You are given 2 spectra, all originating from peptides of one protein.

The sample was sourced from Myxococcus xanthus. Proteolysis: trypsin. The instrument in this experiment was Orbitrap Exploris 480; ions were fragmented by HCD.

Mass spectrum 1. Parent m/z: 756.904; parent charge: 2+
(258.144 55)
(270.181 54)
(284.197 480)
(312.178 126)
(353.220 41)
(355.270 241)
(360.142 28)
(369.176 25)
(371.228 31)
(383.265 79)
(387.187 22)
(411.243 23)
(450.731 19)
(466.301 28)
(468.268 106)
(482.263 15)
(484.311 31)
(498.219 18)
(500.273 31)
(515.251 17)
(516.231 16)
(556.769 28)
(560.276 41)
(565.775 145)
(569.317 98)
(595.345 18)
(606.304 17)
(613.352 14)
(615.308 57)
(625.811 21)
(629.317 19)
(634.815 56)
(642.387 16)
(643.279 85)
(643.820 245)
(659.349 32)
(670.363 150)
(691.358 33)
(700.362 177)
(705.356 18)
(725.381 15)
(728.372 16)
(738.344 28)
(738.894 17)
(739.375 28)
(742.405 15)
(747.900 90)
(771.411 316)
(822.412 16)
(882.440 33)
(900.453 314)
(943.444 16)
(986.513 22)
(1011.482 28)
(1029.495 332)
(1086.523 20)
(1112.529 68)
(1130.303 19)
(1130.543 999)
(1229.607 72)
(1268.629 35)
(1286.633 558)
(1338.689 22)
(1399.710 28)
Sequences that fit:
#1 ILGVTEETTTGVHR (prob. 0.99)
Fragment annotation:
ion	m/z
internal GVT	258.14
internal LGV	270.18
b(3)	284.20
y(2)	312.18
a(4)	355.27
internal TEE	360.14
internal LGVT	371.23
b(4)	383.27
internal GVTE	387.19
y(3)	411.24
y(8)^2+	450.73
b(5)-H2O	466.30
y(4)	468.27
b(5)	484.31
y(9)^2+	515.25
y(10)-H2O^2+	556.77
y(10)^2+	565.78
y(5)	569.32
b(6)-H2O	595.35
y(11)-H2O^2+	606.30
b(6)	613.35
y(11)^2+	615.31
y(12)-H2O^2+	634.82
y(12)^2+	643.82
y(6)	670.36
y(13)-H2O^2+	691.36
y(13)^2+	700.36
b(7)	742.41
precursor-H2O^2+	747.90
y(7)	771.41
y(8)-H2O	882.44
y(8)	900.45
y(9)-H2O	1011.48
y(9)	1029.50
y(10)-H2O	1112.53
y(10)	1130.54
y(11)	1229.61
y(12)-H2O	1268.63
y(12)	1286.63
b(13)	1338.69
y(13)	1399.71

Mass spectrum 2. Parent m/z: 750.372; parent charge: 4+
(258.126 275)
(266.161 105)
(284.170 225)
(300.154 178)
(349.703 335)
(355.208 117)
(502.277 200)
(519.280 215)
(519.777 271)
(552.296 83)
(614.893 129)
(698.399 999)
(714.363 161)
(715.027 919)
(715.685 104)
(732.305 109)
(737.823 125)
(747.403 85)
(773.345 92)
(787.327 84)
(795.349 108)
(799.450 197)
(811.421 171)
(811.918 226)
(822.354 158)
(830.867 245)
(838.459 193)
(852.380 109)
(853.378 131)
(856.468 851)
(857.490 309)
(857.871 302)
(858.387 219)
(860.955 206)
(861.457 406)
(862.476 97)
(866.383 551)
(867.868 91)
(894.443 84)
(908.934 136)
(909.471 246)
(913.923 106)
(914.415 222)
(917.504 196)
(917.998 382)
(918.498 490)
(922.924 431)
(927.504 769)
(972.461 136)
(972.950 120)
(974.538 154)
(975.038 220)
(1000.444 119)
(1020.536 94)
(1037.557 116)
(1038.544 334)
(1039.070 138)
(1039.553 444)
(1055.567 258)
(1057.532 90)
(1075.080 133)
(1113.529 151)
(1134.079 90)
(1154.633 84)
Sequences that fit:
#1 WASC[Carbamidomethyl]NIFSTQDHAAAALVQAGTPVFAHK (prob. 0.99)
Fragment annotation:
ion	m/z
b(2)	258.13
y(2)-H2O	266.16
y(2)	284.17
y(6)^2+	349.70
y(3)	355.21
y(4)	502.28
y(10)-H2O^2+	519.28
y(10)-NH3^2+	519.78
internal PVFAH	552.30
y(6)	698.40
b(6)	732.31
b(14)^2+	795.35
y(7)	799.45
b(15)-NH3^2+	822.35
b(15)^2+	830.87
y(8)-H2O	838.46
y(8)	856.47
b(16)-NH3^2+	857.87
b(16)^2+	866.38
b(17)-H2O^2+	913.92
b(17)-NH3^2+	914.42
b(17)^2+	922.92
y(9)	927.50
b(18)^2+	972.46
y(10)-H2O	1037.56
y(10)-NH3	1038.54
y(10)	1055.57
y(22)^2+	1134.08
y(11)	1154.63

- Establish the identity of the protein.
  Adenosylhomocysteinase (ahcY, Q1CY84).

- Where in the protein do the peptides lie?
  WASCNIFSTQDHAAAALVQAGTPVFAHK (81-108), ILGVTEETTTGVHR (195-208).

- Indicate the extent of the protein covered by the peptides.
  The covered part amounts to 42 of 476 residues (9%).